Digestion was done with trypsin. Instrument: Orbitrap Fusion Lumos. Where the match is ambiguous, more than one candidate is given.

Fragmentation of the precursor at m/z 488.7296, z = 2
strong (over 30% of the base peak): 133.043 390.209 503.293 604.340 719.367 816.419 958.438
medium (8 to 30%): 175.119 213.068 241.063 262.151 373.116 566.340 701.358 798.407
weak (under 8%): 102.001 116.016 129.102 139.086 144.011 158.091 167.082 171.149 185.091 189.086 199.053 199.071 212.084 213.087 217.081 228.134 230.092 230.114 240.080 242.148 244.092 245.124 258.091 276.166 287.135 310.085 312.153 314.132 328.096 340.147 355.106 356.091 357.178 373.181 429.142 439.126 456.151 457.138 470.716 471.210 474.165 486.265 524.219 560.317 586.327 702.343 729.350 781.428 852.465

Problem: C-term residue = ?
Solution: Arginine, R.

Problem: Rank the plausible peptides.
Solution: C(cam)PDTLQSR
Estimated confidence: very strong
Lower-ranked matches: nothing close

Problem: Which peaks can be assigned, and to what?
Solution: 133.043 is a1, 158.091 is y1-17, 175.119 is y1, 185.091 is internal-PD-28, 189.086 is internal-DT-28, 199.071 is internal-DT-18, 213.087 is internal-PD, 217.081 is internal-DT, 230.092 is a2, 240.080 is b2-18, 242.148 is internal-LQ, 245.124 is y2-17, 258.091 is b2, 262.151 is y2, 314.132 is internal-PDT, 355.106 is b3-18, 373.116 is b3, 373.181 is y3-17, 390.209 is y3, 456.151 is b4-18, 474.165 is b4, 486.265 is y4-17, 503.293 is y4, 586.327 is y5-18, 604.340 is y5, 701.358 is y6-18, 702.343 is y6-17, 719.367 is y6, 798.407 is y7-18, 816.419 is y7